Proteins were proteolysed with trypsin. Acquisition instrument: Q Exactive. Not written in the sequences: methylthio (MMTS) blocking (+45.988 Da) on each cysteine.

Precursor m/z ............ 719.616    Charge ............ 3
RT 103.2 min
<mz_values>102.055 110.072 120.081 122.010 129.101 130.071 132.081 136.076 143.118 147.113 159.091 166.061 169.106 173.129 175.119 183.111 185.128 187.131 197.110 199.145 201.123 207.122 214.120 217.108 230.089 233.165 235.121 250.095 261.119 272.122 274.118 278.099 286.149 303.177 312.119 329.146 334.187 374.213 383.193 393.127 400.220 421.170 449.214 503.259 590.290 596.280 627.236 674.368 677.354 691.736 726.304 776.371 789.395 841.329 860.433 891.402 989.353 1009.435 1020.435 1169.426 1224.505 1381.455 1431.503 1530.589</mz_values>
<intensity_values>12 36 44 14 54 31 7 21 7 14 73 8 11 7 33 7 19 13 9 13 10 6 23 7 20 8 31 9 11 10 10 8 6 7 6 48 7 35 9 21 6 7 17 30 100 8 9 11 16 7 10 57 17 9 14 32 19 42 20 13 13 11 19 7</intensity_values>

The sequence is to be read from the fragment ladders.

Precursor at m/z 719.616 and 3+, hence neutral mass 2155.826 Da.

We read the y series from the C-terminus, starting from water plus a proton (19.018):
y1 175.119: +156.101 = R
y2 303.177: +128.058 = Q
y3 374.213: +71.036 = A
y4 503.259: +129.046 = E
y5 590.290: +87.031 = S
y6 776.371: +186.081 = W
y7 891.402: +115.031 = D
y8 1020.435: +129.033 = E
y9 1169.426: +148.991 = C(+45.99)
y11 1431.503: +262.077 = a gap, perhaps C(+45.99) + L/I, or D + F, or D + M(+15.99), or M + M
y12 1530.589: +99.086 = V
From the final y ion to the whole peptide (MH+): 626.24 = an unassigned stretch

The b series is read from the N-terminus and starts from a proton (1.007):
b2 278.099: +277.092 = a gap, perhaps C(+45.99) + K, or N + Y
b3 393.127: +115.028 = D
b5 627.236: +234.109 = a gap, perhaps A + Y, or F + S, or H + P
b6 726.304: +99.068 = V
b7 841.329: +115.025 = D
b(n) 1381.455: +540.126 = an unassigned stretch

Joining the ladders at b 841.329 and y 1169.426: 147.09 = F

Reading, N- to C-terminus: <gap 277.092>D<gap 234.109>VDFCEDWSEAQR (unresolved stretches are given as masses).

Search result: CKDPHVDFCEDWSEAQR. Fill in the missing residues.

- C[Methylthio]K: calculated 277.092, observed 277.092
- PH: calculated 234.112, observed 234.109
Peptide mass: 2155.822 Da (calculated).

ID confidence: confident
Interpreted peaks: immonium E = 102.055, immonium H = 110.072, immonium F = 120.081, a_1 = 122.010, immonium W = 159.091, y_1 = 175.119, internal-WS = 274.118, b_2 = 278.099, y_2-NH3 = 286.149, y_2 = 303.177, internal-EAQ = 329.146, internal-PHV = 334.187, y_3 = 374.213, b_3 = 393.127, b_7^2+ = 421.170, internal-DPHV = 449.214, y_4 = 503.259, y_5 = 590.290, internal-PHVDF = 596.280, b_5 = 627.236, b_6 = 726.304, y_6 = 776.371, b_7 = 841.329, y_7 = 891.402, y_8 = 1020.435, y_9 = 1169.426, b_11 = 1381.455, y_11 = 1431.503, y_12 = 1530.589